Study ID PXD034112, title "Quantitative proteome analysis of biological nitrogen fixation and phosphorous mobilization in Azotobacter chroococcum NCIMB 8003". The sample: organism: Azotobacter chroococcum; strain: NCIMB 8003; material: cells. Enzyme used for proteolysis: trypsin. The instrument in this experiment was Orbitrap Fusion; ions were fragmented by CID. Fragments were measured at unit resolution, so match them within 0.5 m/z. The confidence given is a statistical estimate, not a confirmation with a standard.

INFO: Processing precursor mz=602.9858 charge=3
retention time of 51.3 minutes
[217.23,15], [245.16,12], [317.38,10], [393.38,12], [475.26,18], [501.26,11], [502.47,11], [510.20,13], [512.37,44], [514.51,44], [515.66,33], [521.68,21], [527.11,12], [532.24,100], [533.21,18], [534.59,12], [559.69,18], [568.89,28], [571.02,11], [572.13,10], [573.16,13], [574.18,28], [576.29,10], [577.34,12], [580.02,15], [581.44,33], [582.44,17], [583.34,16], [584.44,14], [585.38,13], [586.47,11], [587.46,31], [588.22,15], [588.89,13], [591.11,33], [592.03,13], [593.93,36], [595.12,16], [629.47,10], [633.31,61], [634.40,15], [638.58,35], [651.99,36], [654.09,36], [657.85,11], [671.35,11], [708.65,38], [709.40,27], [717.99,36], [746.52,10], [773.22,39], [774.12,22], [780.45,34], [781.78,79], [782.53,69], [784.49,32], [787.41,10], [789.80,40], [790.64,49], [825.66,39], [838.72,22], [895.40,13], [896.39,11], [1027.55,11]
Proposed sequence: MLQQVALKDFTGGNER - high
Chemical formula: C77H127N23O25S
Neutral mass: 1805.936 Da
Stretches of unproven order: V5-A6, G13-R16
Peaks accounted for:
[217.23,15] (a2), [245.16,12] (b2), [317.38,10] (y6 2+), [393.38,12] (?), [475.26,18] (y4), [501.26,11] (b4), [502.47,11] (?), [510.20,13] (?), [512.37,44] (y9 2+), [514.51,44] (b9 2+), [515.66,33] (?), [521.68,21] (?), [527.11,12] (?), [532.24,100] (y5), [533.21,18] (y5 isotope), [534.59,12] (?), [559.69,18] (?), [568.89,28] (y10 2+), [571.02,11] (?), [572.13,10] (?), [573.16,13] (?), [574.18,28] (?), [576.29,10] (?), [577.34,12] (?), [580.02,15] (?), [581.44,33] (?), [582.44,17] (?), [583.34,16] (?), [584.44,14] (?), [585.38,13] (?), [586.47,11] (?), [587.46,31] (?), [588.22,15] (?), [588.89,13] (?), [591.11,33] (?), [592.03,13] (?), [593.93,36] (?), [595.12,16] (?), [629.47,10] (b11-H2O 2+), [633.31,61] (y6), [634.40,15] (y6 isotope), [638.58,35] (b11 2+), [651.99,36] (?), [654.09,36] (y12 2+), [657.85,11] (?), [671.35,11] (b6), [708.65,38] (?), [709.40,27] (?), [717.99,36] (y13 2+), [746.52,10] (?), [773.22,39] (?), [774.12,22] (?), [780.45,34] (y7), [781.78,79] (y14 2+), [782.53,69] (?), [784.49,32] (b7), [787.41,10] (?), [789.80,40] (?), [790.64,49] (?), [825.66,39] (?), [838.72,22] (y15 2+), [895.40,13] (y8), [896.39,11] (?), [1027.55,11] (b9)